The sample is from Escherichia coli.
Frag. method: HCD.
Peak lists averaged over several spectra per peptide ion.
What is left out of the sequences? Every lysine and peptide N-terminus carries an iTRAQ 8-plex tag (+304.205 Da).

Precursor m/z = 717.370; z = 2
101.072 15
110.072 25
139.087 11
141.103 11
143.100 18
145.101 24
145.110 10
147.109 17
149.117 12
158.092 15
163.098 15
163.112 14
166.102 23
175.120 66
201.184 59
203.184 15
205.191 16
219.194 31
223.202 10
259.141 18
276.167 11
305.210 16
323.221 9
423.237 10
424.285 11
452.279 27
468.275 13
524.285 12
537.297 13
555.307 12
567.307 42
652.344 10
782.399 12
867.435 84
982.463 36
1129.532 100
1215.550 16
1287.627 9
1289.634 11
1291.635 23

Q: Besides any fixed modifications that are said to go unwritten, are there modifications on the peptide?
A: No modifications to list.

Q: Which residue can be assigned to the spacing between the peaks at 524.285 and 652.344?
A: The observed gap, 128.059, agrees with the residue mass of glutamine (Q), 128.059.

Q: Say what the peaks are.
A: 175.120: y1 +R, 276.167: y2 +T, 423.237: y3 +F, 524.285: y4 +T, 652.344: y5 +Q, 867.435: y7 +SQ, 982.463: y8 +D, 452.279: b1 +F, 567.307: b2 +D, 782.399: b4 +SQ, 158.092: y1-17, 259.141: y2-17, 424.285: a1, 101.072: immonium Q, 305.210: tag ion

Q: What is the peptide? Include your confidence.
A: FDSQQTFTR 0.99

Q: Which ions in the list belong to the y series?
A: y1, y2, y3, y4, y5, y7 and y8.

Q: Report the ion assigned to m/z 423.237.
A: m/z 423.237 corresponds to y3, i.e. the last 3 residues (FTR), charge 1+.